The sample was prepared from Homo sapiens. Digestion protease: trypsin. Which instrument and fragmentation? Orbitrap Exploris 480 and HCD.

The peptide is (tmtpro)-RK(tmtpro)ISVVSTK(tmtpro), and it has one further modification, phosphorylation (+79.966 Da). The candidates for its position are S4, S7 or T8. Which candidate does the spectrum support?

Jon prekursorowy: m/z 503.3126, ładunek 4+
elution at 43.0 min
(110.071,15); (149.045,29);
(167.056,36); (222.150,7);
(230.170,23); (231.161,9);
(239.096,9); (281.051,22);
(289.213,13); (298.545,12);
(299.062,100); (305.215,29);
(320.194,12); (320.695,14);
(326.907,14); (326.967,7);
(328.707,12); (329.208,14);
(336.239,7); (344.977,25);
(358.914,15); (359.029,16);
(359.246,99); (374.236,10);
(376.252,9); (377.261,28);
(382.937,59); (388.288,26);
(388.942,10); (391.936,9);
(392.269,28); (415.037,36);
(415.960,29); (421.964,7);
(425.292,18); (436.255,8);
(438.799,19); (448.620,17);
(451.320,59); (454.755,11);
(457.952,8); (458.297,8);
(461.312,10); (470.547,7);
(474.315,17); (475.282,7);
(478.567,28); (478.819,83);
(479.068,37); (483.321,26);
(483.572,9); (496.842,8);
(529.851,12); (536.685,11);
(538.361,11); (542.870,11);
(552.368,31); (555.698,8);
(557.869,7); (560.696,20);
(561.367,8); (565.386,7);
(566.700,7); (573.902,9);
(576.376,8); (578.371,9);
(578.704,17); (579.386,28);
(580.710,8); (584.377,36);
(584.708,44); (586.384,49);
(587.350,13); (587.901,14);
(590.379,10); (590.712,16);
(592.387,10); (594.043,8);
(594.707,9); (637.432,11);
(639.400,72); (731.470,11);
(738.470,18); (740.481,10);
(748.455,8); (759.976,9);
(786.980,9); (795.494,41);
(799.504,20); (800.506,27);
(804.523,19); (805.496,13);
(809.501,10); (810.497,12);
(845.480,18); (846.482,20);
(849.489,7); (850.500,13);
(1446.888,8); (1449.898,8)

The modification is on S4: (tmtpro)-RK(tmtpro)IS(ph)VVSTK(tmtpro). What is seen for b4^2+ at 587.350, y3 at 639.400 and y4 at 738.470 fits S4 and does not fit S7. The site that agrees with y2 at 552.368, y3 at 639.400 and y4 at 738.470 is S4 and not T8.

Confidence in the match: 0.99
Matched peaks: precursor-H3PO4^4+ at 478.819 | y3 at 639.400 | y1 at 451.320 | precursor-H3PO4^4+ isotope at 479.068 | y2 at 552.368 | cleaved tag at 305.215 | b2-NH3^2+ at 438.799 | y4 at 738.470 | b5-H3PO4^2+ at 587.901 | b4^2+ at 587.350 | b2^3+ at 298.545 | b6-H3PO4^2+ at 637.432 | b8-H3PO4^2+ at 731.470 | b4-H3PO4^2+ at 538.361 | b1 at 461.312 | b1^2+ at 231.161 | b6^3+ at 457.952 | b3^3+ at 336.239